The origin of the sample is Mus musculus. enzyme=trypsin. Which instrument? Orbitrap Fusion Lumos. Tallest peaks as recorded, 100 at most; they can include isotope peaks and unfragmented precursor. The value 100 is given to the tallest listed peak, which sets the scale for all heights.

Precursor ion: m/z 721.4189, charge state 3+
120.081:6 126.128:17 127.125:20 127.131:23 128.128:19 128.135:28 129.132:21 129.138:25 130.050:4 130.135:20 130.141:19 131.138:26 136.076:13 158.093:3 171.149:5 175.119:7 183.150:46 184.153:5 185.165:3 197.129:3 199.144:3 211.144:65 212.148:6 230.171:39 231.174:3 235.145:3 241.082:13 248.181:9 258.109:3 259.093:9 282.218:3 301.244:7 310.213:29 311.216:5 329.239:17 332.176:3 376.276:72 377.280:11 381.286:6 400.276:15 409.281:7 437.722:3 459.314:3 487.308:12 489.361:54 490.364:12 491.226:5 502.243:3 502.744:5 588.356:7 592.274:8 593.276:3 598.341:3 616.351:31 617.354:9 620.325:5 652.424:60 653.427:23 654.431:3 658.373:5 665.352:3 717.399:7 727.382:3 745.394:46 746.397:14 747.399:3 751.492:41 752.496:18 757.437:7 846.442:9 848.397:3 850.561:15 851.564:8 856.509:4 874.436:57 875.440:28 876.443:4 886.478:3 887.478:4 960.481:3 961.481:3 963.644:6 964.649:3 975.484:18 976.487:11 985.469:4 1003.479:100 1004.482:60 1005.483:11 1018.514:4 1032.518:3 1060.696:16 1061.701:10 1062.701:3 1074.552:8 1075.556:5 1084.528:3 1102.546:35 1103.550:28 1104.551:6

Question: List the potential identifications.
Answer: (+229.16)-VASEEEEVPLVVYLK(+229.16)
Match confidence: 0.99
Also possible: -

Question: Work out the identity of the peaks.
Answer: 1003.479 b7, 376.276 y1, 211.144 internal PL, 652.424 y3, 1004.482 b7 iso1, 874.436 b6, 489.361 y2, 183.150 internal PL-CO, 745.394 b5, 751.492 y4, 230.171 whole tag, 1102.546 b8, 616.351 b4, 310.213 internal VPL, 875.440 b6 iso1, 128.135 reporter, 1103.550 b8 iso1, 131.138 reporter, 129.138 reporter, 127.131 reporter, 653.427 y3 iso1, 129.132 reporter, 130.135 reporter, 127.125 reporter, 130.141 reporter, 128.128 reporter, 975.484 a7, 752.496 y4 iso1, 126.128 reporter, 329.239 b1, 1060.696 y7, 400.276 b2, 850.561 y5, 746.397 b5 iso1, 136.076 imm. Y, 241.082 internal EE-H2O, 490.364 y2 iso1, 487.308 b3, 377.280 y1 iso1, 1005.483 b7 iso2, 976.487 a7 iso1, 1061.701 y7 iso1, 259.093 internal EE, 846.442 a6, 617.354 b4 iso1, 851.564 y5 iso1, 1074.552 a8, 588.356 a4, 717.399 a5, 409.281 internal VPLV, 301.244 a1, 212.148 internal PL iso1, 963.644 y6, 1104.551 b8 iso2, 1075.556 a8 iso1, 311.216 internal VPL iso1, 171.149 internal VV-CO, 184.153 internal PL-CO iso1, 876.443 b6 iso2, 985.469 b7-H2O, 964.649 y6 iso1, 598.341 b4-H2O, 199.144 internal VV, 1062.701 y7 iso2, 231.174 whole tag iso1, 747.399 b5 iso2, 459.314 a3, 1084.528 b8-H2O, 654.431 y3 iso2, 727.382 b5-H2O, 197.129 internal VP

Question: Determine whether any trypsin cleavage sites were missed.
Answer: Zero missed sites.

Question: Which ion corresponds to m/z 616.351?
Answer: The peak at m/z 616.351 is b4: the first 4 residues (VASE), charge 1+.

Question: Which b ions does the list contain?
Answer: b1, b2, b3, b4, b5, b6, b7 and b8.